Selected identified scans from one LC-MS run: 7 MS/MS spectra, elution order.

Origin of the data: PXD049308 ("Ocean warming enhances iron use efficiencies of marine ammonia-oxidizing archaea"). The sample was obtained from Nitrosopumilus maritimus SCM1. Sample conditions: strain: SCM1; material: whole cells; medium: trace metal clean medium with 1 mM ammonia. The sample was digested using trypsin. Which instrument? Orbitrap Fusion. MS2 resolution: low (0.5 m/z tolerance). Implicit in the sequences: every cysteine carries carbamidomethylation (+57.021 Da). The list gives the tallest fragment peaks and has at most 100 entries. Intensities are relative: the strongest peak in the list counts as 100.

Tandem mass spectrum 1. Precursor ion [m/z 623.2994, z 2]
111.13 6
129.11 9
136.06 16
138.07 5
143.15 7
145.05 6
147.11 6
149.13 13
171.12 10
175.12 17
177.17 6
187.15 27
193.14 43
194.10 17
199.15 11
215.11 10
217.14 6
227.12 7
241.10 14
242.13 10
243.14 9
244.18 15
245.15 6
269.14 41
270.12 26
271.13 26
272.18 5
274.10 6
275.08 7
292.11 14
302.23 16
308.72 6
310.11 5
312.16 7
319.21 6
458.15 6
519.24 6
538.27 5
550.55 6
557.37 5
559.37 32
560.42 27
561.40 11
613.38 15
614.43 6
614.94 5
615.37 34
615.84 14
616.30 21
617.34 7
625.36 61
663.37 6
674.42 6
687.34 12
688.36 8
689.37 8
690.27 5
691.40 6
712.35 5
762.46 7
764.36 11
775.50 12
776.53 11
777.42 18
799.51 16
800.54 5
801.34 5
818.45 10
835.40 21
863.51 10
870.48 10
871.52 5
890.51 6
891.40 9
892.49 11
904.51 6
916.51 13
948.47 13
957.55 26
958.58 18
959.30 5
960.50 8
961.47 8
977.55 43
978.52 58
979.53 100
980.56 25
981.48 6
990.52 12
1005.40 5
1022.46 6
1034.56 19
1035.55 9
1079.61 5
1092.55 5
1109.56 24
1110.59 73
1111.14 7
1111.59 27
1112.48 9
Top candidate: HMSDTDTGILR
Estimated confidence: fairly high
Not ruled out: none in contention
Bond coverage: 6 of 10
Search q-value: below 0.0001
From protein: Exosome complex component Rrp41 (rrp41, A9A5C9)
Position in protein: 66-76
Ion assignments: [(175.12, "y1"), (559.37, "y5"), (674.42, "y6"), (775.50, "y7"), (890.51, "y8"), (977.55, "y9"), (269.14, "b2"), (687.34, "b6"), (960.50, "y9-17"), (241.10, "a2")]

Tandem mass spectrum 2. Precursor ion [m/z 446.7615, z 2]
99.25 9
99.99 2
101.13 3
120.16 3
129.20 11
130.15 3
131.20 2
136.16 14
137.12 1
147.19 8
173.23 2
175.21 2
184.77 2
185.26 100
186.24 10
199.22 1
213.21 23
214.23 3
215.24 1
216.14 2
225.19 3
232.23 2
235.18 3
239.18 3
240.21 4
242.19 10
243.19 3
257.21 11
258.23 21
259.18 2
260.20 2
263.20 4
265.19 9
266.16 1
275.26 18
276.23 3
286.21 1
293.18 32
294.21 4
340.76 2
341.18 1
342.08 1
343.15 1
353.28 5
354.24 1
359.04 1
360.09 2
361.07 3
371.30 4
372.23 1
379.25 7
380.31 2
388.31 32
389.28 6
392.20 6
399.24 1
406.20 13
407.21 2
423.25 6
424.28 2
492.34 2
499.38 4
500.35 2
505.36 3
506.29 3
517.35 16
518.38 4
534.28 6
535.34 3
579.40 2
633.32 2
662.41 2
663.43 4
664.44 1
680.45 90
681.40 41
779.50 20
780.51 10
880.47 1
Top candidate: LVYELQK
Estimated confidence: high
Not ruled out: none in contention
Bond coverage: 6 of 6
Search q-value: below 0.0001
From protein: Exosome complex component Rrp41 (rrp41, A9A5C9)
Position in protein: 225-231
Ion assignments: [(147.19, "y1"), (275.26, "y2"), (388.31, "y3"), (517.35, "y4"), (680.45, "y5"), (340.76, "y5^2"), (779.50, "y6"), (213.21, "b2"), (505.36, "b4"), (129.20, "y1-18"), (257.21, "y2-18"), (258.23, "y2-17"), (371.30, "y3-17"), (499.38, "y4-18"), (663.43, "y5-17"), (185.26, "a2"), (136.16, "Y immonium"), (372.23, "y3-17 isotope"), (389.28, "y3 isotope"), (518.38, "y4 isotope"), (664.44, "y5-17 isotope"), (681.40, "y5 isotope"), (780.51, "y6 isotope")]

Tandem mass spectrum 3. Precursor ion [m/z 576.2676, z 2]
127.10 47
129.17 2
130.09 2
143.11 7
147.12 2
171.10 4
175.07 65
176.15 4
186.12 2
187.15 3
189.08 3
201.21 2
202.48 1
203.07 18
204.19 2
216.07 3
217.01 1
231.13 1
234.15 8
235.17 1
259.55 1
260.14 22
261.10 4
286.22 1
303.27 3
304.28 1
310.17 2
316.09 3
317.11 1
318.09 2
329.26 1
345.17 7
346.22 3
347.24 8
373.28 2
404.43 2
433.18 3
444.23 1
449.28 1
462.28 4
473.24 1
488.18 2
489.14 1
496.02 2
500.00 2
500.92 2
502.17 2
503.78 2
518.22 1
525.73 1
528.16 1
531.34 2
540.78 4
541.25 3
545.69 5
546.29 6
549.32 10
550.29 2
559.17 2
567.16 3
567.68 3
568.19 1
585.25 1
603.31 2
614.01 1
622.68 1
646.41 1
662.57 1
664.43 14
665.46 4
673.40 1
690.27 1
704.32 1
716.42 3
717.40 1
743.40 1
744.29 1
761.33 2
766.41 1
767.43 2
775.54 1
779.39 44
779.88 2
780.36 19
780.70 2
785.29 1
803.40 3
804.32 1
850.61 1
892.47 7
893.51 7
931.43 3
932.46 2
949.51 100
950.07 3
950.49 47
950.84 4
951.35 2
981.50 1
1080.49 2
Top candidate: AMGLDDSDLSK
Estimated confidence: high
Not ruled out: none in contention
Bond coverage: 10 of 10
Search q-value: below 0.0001
From protein: Dihydroxy-acid dehydratase (ilvD, A9A271)
Position in protein: 24-34
Ion assignments: [(147.12, "y1"), (234.15, "y2"), (347.24, "y3"), (462.28, "y4"), (549.32, "y5"), (664.43, "y6"), (779.39, "y7"), (892.47, "y8"), (949.51, "y9"), (540.78, "y10^2"), (203.07, "b2"), (260.14, "b3"), (373.28, "b4"), (603.31, "b6"), (129.17, "y1-18"), (130.09, "y1-17"), (216.07, "y2-18"), (761.33, "y7-18"), (931.43, "y9-18"), (186.12, "b2-17"), (175.07, "a2"), (345.17, "a4"), (550.29, "y5 isotope"), (665.46, "y6 isotope")]

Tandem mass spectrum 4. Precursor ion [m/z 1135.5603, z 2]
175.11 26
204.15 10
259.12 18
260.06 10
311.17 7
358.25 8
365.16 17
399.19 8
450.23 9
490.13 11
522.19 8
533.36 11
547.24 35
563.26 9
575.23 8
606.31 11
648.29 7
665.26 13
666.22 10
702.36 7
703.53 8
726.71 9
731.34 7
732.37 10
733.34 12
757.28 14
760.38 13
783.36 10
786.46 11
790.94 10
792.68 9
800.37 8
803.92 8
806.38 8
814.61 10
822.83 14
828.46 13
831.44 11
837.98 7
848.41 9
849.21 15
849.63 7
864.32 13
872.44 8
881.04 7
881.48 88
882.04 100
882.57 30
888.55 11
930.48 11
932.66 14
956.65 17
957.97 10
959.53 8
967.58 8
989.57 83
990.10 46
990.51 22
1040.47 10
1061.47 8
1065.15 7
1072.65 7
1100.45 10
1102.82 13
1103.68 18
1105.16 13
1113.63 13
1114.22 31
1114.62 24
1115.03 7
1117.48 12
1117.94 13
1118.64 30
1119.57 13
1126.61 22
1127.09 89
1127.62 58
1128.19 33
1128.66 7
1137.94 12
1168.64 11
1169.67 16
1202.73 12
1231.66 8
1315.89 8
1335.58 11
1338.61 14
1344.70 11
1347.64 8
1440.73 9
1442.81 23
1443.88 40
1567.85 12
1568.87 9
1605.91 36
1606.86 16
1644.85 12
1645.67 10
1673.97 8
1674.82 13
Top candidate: YETDRYPNEAVTGAQVTVTR
Estimated confidence: high
Not ruled out: none in contention
Bond coverage: 11 of 19
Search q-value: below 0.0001
From protein: Small ribosomal subunit protein eS8 (rps8e, A9A203)
Position in protein: 27-46
Ion assignments: [(175.11, "y1"), (575.23, "y5"), (703.53, "y6"), (831.44, "y8"), (932.66, "y9"), (1102.82, "y11"), (1231.66, "y12"), (1442.81, "y14"), (1605.91, "y15"), (881.48, "y16^2"), (989.57, "y18^2"), (665.26, "b5"), (828.46, "b6"), (1168.64, "b9"), (1338.61, "b11"), (1567.85, "b14"), (259.12, "y2-17"), (358.25, "y3-17"), (648.29, "b5-17"), (800.37, "a6"), (1126.61, "prec-18^2"), (1568.87, "b14 isotope"), (1606.86, "y15 isotope")]

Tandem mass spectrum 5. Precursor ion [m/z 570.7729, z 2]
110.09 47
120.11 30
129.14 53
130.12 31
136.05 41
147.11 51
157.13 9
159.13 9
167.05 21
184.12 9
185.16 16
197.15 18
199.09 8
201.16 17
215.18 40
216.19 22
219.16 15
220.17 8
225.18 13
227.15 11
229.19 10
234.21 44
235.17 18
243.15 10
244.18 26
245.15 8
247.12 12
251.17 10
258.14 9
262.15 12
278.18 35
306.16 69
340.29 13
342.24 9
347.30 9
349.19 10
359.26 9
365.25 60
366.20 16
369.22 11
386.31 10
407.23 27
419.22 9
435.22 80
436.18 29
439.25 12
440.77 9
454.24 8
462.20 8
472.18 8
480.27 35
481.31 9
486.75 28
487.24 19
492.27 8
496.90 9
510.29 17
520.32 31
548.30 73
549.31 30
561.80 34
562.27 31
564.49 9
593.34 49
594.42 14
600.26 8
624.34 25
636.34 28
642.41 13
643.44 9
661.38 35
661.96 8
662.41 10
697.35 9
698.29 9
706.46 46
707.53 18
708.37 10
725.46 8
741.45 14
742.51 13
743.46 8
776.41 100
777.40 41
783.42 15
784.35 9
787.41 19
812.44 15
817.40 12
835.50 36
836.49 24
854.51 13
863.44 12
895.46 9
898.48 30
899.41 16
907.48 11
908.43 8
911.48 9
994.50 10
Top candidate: [Gln->pyro-Glu]-QGHELLDMSK
Estimated confidence: high
Not ruled out: none in contention
Bond coverage: 8 of 9
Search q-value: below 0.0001
From protein: SirA family protein (Nmar_0669, A9A476)
Position in protein: 56-65
Ion assignments: [(147.11, "y1"), (234.21, "y2"), (365.25, "y3"), (480.27, "y4"), (593.34, "y5"), (706.46, "y6"), (835.50, "y7"), (486.75, "y8^2"), (306.16, "b3"), (435.22, "b4"), (548.30, "b5"), (661.38, "b6"), (776.41, "b7"), (907.48, "b8"), (994.50, "b9"), (129.14, "y1-18"), (278.18, "a3"), (407.23, "a4"), (561.80, "prec-18^2"), (110.09, "H immonium"), (366.20, "y3 isotope"), (436.18, "b4 isotope"), (481.31, "y4 isotope"), (549.31, "b5 isotope"), (594.42, "y5 isotope"), (707.53, "y6 isotope"), (777.40, "b7 isotope"), (836.49, "y7 isotope")]

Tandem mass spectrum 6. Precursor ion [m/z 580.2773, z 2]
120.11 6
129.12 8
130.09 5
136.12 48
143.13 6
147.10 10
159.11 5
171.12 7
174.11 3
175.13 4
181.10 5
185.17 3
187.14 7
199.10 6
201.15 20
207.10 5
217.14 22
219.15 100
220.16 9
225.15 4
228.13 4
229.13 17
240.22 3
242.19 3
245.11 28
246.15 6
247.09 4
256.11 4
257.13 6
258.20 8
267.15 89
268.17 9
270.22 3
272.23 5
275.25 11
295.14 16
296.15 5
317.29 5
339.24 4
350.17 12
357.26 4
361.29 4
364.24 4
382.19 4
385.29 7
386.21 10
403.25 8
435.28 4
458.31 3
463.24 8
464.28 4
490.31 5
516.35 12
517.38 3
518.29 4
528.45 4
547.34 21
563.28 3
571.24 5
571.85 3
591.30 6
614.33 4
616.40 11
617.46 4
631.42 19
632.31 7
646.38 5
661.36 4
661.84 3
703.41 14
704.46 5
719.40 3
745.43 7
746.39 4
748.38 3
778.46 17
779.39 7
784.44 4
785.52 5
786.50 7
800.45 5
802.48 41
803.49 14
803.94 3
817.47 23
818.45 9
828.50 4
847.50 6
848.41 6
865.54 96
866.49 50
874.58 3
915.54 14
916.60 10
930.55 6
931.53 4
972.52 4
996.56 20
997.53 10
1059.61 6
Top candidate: YMSFDLQQK
Estimated confidence: high
Not ruled out: none in contention
Bond coverage: 8 of 8
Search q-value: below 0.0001
From protein: Uncharacterized protein (Nmar_1475, A9A4R7)
Position in protein: 62-70
Ion assignments: [(147.10, "y1"), (275.25, "y2"), (403.25, "y3"), (516.35, "y4"), (631.42, "y5"), (778.46, "y6"), (865.54, "y7"), (996.56, "y8"), (295.14, "b2"), (382.19, "b3"), (129.12, "y1-18"), (258.20, "y2-17"), (385.29, "y3-18"), (386.21, "y3-17"), (614.33, "y5-17"), (847.50, "y7-18"), (364.24, "b3-18"), (267.15, "a2"), (120.11, "F immonium"), (517.38, "y4 isotope"), (632.31, "y5 isotope"), (779.39, "y6 isotope"), (866.49, "y7 isotope"), (997.53, "y8 isotope")]

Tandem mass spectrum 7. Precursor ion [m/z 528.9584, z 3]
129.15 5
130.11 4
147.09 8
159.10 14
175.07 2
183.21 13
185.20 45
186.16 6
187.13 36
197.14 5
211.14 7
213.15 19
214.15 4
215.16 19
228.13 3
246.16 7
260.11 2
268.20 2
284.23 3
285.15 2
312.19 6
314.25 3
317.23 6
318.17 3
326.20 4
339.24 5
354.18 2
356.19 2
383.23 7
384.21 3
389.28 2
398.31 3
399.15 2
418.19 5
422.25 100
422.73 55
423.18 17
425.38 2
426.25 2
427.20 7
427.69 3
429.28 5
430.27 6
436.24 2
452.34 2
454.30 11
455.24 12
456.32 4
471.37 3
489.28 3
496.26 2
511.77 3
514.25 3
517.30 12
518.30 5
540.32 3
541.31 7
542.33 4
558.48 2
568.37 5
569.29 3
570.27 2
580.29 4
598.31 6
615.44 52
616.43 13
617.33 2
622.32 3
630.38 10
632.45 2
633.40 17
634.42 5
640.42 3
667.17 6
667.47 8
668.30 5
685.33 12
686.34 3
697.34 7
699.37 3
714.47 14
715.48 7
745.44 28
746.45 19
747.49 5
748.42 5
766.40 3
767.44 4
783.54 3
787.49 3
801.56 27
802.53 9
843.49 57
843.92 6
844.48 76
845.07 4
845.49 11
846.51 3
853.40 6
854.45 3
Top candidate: DPVAASGSVSVGQIGLK
Estimated confidence: high
Not ruled out: none in contention
Bond coverage: 14 of 16
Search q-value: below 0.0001
From protein: Uncharacterized protein (Nmar_1547, A9A4Y9)
Position in protein: 199-215
Ion assignments: [(147.09, "y1"), (317.23, "y3"), (159.10, "y3^2"), (430.27, "y4"), (558.48, "y5"), (615.44, "y6"), (714.47, "y7"), (801.56, "y8"), (213.15, "b2"), (312.19, "b3"), (383.23, "b4"), (454.30, "b5"), (541.31, "b6"), (598.31, "b7"), (685.33, "b8"), (580.29, "b7-18"), (185.20, "a2"), (284.23, "a3"), (616.43, "y6 isotope"), (686.34, "b8 isotope"), (715.48, "y7 isotope"), (802.53, "y8 isotope")]